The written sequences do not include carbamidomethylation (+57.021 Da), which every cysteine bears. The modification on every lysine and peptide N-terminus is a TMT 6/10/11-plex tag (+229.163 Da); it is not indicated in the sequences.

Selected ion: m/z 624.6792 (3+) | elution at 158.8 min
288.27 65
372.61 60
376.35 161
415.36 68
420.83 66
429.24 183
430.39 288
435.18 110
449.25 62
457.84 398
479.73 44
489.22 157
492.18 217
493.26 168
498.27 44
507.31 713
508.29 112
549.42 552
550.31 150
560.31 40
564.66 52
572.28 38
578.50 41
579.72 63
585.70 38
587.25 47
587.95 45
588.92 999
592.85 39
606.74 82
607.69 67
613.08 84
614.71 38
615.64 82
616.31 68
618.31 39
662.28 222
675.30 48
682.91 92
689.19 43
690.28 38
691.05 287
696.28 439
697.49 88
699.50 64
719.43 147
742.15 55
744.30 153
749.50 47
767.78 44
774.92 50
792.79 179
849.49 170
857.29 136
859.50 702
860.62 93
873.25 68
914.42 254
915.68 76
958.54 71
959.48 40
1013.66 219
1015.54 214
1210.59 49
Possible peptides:
1. SIAENLGVYFGGFLR (0.99)
Monoisotopic mass: 1871.0144 Da
Matched intensity: 75%
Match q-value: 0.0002
Protein match: EamA family transporter (PAPYR_1355, A0ABQ8UUF6)
Location: 124-138
Protein's organism: Paratrimastix pyriformis
Observed mass: 1871.016 Da
Order not fixed by the main ion series: S1-N5
Ion assignments:
288.27	y2
435.18	y3
492.18	y4
549.42	y5
696.28	y6
859.50	y7
958.54	y8
479.73	y8(2+)
1015.54	y9
564.66	y10(2+)
744.30	b5
857.29	b6
429.24	b6(2+)
914.42	b7
457.84	b7(2+)
1013.66	b8
507.31	b8(2+)
588.92	b9(2+)
662.28	b10(2+)
691.05	b11(2+)
719.43	b12(2+)
792.79	b13(2+)
849.49	b14(2+)
498.27	b8-18(2+)
579.72	b9-18(2+)
430.39	y7(2+) or b2
550.31	y5 M+1
860.62	y7 M+1
959.48	y8 M+1

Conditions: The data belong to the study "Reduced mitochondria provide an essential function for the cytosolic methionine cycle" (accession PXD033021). The sample derives from Paratrimastix pyriformis. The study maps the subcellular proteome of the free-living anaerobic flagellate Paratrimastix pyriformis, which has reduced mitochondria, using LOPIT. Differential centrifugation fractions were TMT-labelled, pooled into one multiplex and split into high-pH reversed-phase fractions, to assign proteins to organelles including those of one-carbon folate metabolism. Sample details: material: cells; tmt channels: differential centrifugation subcellular fractions (LOPIT). The proteins underwent trypsin digestion. Run on Orbitrap Fusion, fragmented with CID. Fragment m/z values are accurate only to about 0.5.